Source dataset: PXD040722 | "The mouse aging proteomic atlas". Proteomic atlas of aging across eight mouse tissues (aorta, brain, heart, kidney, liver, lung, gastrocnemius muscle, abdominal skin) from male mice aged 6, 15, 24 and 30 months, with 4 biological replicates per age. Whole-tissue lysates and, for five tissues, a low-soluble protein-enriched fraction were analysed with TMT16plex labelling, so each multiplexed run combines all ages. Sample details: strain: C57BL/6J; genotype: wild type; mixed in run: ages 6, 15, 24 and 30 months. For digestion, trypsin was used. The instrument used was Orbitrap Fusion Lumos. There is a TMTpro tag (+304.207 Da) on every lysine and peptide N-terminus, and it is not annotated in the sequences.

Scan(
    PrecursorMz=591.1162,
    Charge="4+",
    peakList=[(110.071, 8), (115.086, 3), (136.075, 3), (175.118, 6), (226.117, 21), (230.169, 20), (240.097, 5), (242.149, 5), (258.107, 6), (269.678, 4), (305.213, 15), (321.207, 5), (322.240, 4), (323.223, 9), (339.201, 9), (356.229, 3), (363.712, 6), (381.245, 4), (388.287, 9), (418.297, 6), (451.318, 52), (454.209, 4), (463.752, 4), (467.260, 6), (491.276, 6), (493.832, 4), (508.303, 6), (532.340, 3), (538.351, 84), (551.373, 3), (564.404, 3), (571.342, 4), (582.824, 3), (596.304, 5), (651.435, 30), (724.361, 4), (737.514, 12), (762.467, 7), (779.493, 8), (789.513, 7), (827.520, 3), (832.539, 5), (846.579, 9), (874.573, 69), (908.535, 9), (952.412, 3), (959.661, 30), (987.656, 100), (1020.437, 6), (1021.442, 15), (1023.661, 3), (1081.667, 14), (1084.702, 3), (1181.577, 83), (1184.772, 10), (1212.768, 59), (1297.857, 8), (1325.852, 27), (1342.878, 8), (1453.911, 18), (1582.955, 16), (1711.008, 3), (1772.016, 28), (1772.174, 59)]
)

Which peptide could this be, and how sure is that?
KHIPQLQEQLSK, 99%

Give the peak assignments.
451.318 y1, 538.351 y2, 269.678 y2++, 651.435 y3, 779.493 y4, 908.535 y5, 737.514 b1, 874.573 b2, 987.656 b3, 1084.702 b4, 1212.768 b5, 1325.852 b6, 1453.911 b7, 1582.955 b8, 1711.008 b9, 762.467 y4-NH3, 381.245 y4-H2O++, 846.579 a2, 959.661 a3, 1184.772 a5, 1297.857 a6, 226.117 int PQ, 240.097 int QE-H2O, 242.149 int QL, 258.107 int QE, 339.201 int IPQ, 467.260 int PQLQ, 596.304 int PQLQE, 724.361 int PQLQEQ, 110.071 imm H, 305.213 whole tag

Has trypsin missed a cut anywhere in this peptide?
1, located after K1.

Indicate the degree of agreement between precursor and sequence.
Referenced to the computed m/z of 591.1163, the error is -0.2 ppm.

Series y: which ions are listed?
y1, y2, y3, y4 and y5.

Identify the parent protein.
Rho guanine nucleotide exchange factor 12 (Arhgef12, Q8R4H2), residues 244 to 255.